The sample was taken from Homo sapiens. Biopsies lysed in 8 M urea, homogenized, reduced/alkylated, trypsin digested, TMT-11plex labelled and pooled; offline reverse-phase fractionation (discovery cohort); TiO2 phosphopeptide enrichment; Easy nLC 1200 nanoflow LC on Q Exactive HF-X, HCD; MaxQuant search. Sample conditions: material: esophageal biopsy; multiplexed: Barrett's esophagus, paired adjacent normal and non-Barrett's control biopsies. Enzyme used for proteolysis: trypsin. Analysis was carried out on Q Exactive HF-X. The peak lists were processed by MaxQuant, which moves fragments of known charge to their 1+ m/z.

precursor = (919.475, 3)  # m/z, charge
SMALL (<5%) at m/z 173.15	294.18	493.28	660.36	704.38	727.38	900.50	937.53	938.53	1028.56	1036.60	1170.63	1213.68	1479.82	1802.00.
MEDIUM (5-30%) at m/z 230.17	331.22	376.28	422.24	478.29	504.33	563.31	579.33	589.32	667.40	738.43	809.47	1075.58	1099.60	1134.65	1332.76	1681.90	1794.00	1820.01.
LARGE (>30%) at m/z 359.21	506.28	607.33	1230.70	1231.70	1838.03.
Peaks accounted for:
- tag ion, 230.17
- y1+, 376.28
- y2+, 504.33
Top candidate: [+229.1629]-QGEYGLASIC[+57.0215]NGGGGASAM[+15.9949]LIQK[+229.1629]
How sure: about even, 60%
Next best: [+229.1629]-M[+15.9949]LRAC[+57.0215]QLSGVTAAAQSC[+57.0215]LC[+57.0215]GK[+229.1629] [less likely, 10%]
More than one sequence is compatible with the scan.